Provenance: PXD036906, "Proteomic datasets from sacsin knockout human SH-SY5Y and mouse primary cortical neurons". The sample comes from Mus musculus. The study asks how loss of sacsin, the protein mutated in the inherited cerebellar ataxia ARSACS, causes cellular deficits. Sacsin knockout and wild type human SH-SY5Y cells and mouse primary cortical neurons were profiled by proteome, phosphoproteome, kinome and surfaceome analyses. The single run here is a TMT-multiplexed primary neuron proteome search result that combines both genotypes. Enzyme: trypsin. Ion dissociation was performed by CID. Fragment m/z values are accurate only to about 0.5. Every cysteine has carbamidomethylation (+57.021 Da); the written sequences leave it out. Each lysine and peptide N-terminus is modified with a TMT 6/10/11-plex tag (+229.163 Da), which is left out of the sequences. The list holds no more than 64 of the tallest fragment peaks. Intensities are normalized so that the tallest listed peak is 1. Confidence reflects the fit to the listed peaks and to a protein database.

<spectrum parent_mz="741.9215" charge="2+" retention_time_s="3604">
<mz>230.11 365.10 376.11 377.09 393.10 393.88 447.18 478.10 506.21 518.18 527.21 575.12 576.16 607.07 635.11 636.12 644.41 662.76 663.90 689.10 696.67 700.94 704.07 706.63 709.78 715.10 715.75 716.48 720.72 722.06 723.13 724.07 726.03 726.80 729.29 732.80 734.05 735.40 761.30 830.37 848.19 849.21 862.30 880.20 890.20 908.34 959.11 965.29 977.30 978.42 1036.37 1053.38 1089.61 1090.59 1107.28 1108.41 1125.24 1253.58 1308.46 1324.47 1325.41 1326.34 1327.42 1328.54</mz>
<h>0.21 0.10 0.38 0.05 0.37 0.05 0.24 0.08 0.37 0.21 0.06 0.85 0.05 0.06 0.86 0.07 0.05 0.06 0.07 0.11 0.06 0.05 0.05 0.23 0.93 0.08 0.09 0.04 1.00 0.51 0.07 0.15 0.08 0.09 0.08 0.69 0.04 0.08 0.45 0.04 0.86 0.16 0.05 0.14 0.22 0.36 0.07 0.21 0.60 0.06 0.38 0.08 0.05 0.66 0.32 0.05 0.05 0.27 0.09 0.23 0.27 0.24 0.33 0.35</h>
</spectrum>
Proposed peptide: YLESWGAAK
How sure: 0.99
PTMs: only the fixed ones
Elemental formula: C64[13C]8H109N13[15N]2O18
Error: +0.0 ppm
Bond coverage: 8 of 8
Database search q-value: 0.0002
Precursor neutral mass: 1481.828 Da
Stretches of unproven order: none
Annotated peaks: y1 376.11, y2 447.18, y3 518.18, y4 575.12, y5 761.30, y6 848.19, y7 977.30, y8 1090.59, b1 393.10, b2 506.21, b3 635.11, b4 722.06, b5 908.34, b6 965.29, b7 1036.37, b8 1107.28, y6-H2O 830.37, b4-H2O 704.07, b5-H2O 890.20, a1 365.10, a2 478.10, a3 607.07, parent-H2O²⁺ 732.80, y1 M+1 377.09, y4 M+1 576.16, b3 M+1 636.12, b4 M+1 723.13, y6 M+1 849.21, y7 M+1 978.42, b8 M+1 1108.41